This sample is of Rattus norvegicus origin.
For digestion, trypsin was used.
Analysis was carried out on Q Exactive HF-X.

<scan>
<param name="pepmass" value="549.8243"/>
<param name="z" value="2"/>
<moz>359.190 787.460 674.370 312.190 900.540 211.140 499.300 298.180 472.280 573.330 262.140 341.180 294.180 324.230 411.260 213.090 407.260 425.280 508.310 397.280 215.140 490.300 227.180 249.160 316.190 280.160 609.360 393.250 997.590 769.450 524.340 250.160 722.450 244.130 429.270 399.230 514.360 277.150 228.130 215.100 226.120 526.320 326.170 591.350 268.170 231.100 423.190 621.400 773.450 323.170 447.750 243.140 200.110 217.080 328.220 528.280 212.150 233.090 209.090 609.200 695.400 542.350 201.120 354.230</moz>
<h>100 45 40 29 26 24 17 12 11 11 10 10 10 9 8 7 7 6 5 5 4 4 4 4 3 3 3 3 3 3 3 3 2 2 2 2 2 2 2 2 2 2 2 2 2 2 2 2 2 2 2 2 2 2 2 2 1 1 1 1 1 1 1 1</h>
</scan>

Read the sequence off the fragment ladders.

From precursor m/z 549.8243 and charge 2+, the neutral mass comes to 1097.634 Da.

y ions read from the C-terminal end; the starting point is water plus a proton (19.018):
y2 262.140: +243.122 = a gap that fits D + K, or R + S (order open)
y3 359.190: +97.050 = P
y4 472.280: +113.090 = L/I
y5 573.330: +101.050 = T
y6 674.370: +101.040 = T
y7 787.460: +113.090 = L/I
y8 900.540: +113.080 = L/I
y9 997.590: +97.050 = P
Whole peptide (MH+) minus the last y ion: 101.05 = T

Starting from a proton (1.007), the b series reads from the N-terminus:
b? 312.190: +311.183 = residues not identified by this step
b? 425.280: +113.090 = L/I
b? 526.320: +101.040 = T

Combined: TPLLTTLP<gap 243.122>. These steps give only the mass of each gap. I and L are not distinguished.

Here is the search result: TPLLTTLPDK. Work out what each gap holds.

The gap of 243.122 is DK, calculated 243.122.
Whole peptide: calculated 1097.633 Da, measured 1097.634.

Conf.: 99%
Peak identities: 215.140 -> int. LT, 244.130 -> y2-H2O+, 262.140 -> y2+, 294.180 -> b3-H2O+, 312.190 -> b3+, 324.230 -> int. PLL, 326.170 -> int. LPD, 341.180 -> y3-H2O+, 359.190 -> y3+, 397.280 -> a4+, 407.260 -> b4-H2O+, 425.280 -> b4+, 429.270 -> int. LLTT, 472.280 -> y4+, 490.300 -> y9-H2O++, 499.300 -> y9++, 508.310 -> b5-H2O+, 526.320 -> b5+, 573.330 -> y5+, 609.360 -> b6-H2O+, 674.370 -> y6+, 722.450 -> b7-H2O+, 769.450 -> y7-H2O+, 787.460 -> y7+, 900.540 -> y8+, 997.590 -> y9+